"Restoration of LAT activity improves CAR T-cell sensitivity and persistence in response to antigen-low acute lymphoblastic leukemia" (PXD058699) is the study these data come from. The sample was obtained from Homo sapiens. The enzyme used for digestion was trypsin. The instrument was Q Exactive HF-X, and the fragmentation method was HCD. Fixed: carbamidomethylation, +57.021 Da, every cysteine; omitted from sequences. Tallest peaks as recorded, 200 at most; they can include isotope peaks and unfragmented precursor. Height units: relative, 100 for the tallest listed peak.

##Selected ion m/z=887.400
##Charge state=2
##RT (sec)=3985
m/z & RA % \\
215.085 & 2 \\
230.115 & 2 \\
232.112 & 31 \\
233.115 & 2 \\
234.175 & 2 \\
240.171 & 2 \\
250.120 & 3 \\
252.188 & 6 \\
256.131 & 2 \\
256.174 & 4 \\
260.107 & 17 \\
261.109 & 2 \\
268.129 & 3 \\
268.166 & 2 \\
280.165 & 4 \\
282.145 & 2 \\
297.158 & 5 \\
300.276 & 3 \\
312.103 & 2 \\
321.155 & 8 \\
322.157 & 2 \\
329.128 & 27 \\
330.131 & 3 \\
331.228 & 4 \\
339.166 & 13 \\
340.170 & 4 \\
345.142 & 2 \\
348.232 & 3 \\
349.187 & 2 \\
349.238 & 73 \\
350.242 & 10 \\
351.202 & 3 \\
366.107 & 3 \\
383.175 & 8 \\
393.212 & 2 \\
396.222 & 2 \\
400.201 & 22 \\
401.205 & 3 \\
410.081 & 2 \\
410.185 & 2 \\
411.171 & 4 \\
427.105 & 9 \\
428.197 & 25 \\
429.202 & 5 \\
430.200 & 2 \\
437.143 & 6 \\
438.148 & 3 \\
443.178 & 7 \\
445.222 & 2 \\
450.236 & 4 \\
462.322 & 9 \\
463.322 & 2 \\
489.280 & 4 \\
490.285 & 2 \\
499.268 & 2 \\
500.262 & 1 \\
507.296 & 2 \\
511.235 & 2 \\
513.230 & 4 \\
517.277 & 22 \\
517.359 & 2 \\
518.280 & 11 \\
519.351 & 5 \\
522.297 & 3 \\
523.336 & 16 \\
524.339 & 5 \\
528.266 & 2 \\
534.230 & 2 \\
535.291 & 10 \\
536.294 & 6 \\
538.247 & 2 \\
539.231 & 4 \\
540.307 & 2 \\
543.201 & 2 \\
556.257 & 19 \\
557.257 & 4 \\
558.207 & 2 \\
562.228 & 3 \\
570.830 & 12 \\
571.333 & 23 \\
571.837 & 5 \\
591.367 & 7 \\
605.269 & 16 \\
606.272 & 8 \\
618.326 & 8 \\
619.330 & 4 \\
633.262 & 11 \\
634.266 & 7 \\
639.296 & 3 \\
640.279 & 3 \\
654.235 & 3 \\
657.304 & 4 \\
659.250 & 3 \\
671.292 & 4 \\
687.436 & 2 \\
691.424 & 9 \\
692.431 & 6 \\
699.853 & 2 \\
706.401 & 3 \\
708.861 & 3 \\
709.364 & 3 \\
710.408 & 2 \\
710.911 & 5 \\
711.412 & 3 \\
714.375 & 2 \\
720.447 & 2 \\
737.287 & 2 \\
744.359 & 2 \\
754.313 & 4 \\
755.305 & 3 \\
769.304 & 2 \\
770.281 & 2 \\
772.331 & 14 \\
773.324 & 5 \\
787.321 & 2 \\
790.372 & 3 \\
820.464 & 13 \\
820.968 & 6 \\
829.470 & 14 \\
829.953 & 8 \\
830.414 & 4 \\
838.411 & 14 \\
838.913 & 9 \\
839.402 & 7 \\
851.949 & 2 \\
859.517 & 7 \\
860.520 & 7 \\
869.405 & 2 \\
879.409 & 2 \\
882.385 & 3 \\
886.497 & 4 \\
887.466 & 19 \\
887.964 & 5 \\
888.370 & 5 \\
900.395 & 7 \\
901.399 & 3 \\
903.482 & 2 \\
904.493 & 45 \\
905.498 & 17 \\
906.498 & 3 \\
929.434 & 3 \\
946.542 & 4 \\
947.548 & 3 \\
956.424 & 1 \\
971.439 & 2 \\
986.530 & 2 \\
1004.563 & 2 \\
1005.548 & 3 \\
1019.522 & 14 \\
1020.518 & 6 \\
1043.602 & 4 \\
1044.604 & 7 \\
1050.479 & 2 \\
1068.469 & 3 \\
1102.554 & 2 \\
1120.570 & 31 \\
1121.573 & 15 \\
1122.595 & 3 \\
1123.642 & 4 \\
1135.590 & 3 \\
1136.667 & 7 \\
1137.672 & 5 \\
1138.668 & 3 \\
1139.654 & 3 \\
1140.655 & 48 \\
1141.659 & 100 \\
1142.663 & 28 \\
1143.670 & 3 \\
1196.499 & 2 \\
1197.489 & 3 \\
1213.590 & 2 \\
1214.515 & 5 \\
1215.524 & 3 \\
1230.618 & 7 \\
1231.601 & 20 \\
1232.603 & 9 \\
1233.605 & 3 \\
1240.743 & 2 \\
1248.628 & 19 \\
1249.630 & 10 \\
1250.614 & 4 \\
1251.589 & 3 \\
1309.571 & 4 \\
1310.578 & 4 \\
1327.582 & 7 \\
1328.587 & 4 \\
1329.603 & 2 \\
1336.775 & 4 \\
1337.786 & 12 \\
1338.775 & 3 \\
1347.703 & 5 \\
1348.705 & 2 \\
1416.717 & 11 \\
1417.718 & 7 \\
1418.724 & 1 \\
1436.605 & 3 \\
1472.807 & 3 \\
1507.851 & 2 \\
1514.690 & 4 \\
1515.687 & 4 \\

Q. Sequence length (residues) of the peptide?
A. 15 residues long.

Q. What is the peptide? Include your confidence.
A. CVS[+79.9663]VQTDPTDEIPTK[+4.0251] [very high, 99%]

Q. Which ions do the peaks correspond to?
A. 230.115 internal QT, 232.112 a(2), 233.115 a(2) M+1, 234.175 y(2)-18, 252.188 y(2), 260.107 b(2), 261.109 b(2) M+1, 329.128 b(3)-98, 330.131 b(3)-98 M+1, 331.228 y(3)-18, 345.142 internal QTD, 349.238 y(3), 350.242 y(3) M+1, 427.105 b(3), 428.197 b(4)-98, 429.202 b(4)-98 M+1, 443.178 internal PTDE, 462.322 y(4), 463.322 y(4) M+1, 556.257 b(5)-98, 557.257 b(5)-98 M+1, 591.367 y(5), 654.235 b(5), 657.304 b(6)-98, 706.401 y(6), 708.861 y(13)-98^2+, 709.364 y(13)-98^2+ M+1, 772.331 b(7)-98, 838.411 precursor-98^2+, 838.913 precursor-98^2+ M+1, 904.493 y(8), 905.498 y(8) M+1, 906.498 y(8) M+2, 1019.522 y(9), 1020.518 y(9) M+1, 1102.554 y(10)-18, 1120.570 y(10), 1121.573 y(10) M+1, 1214.515 b(11)-98, 1215.524 b(11)-98 M+1, 1230.618 y(11)-18, 1231.601 y(11)-17, 1232.603 y(11)-17 M+1, 1233.605 y(11)-17 M+2, 1248.628 y(11), 1249.630 y(11) M+1, 1327.582 b(12)-98, 1328.587 b(12)-98 M+1, 1347.703 y(12), 1348.705 y(12) M+1, 1416.717 y(13)-98, 1417.718 y(13)-98 M+1, 1418.724 y(13)-98 M+2, 1514.690 y(13), 1515.687 y(13) M+1

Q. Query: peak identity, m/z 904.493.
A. The ion observed at m/z 904.493 is y(8). It represents the last 8 residues (PTDEIPTK), charge 1+.

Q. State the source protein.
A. Protein SON (SON, P18583), residues 92 to 106.

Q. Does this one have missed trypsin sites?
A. There are none.